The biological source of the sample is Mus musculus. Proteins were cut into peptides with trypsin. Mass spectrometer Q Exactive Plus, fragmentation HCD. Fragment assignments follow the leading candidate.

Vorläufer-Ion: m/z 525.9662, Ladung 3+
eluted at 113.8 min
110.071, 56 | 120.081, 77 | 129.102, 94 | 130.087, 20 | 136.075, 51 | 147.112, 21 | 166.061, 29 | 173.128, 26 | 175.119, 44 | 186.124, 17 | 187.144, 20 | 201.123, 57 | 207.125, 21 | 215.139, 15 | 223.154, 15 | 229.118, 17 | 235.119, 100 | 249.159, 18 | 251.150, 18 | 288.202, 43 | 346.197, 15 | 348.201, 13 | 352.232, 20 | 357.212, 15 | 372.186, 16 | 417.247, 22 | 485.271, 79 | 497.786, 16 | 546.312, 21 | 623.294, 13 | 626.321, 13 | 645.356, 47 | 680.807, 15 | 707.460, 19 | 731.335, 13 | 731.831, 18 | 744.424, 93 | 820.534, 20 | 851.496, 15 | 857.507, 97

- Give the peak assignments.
  110.071 = imm H, 120.081 = b3-H2O++, 175.119 = y1, 186.124 = internal GK, 201.123 = internal LD-CO, 207.125 = internal PH-CO, 223.154 = internal HL-CO, 229.118 = internal LD, 235.119 = internal PH, 251.150 = internal HL, 288.202 = y2, 348.201 = internal PHL, 352.232 = b4-H2O, 357.212 = internal KLD, 417.247 = y3, 485.271 = b5, 497.786 = y8++, 546.312 = y9++, 645.356 = y5, 744.424 = y6, 857.507 = y7

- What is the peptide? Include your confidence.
  AGKLDPHLVLDQ(+0.98)LR
Confidence: 98%

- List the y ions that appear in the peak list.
  y1, y2, y3, y5, y6, y7, y8 and y9.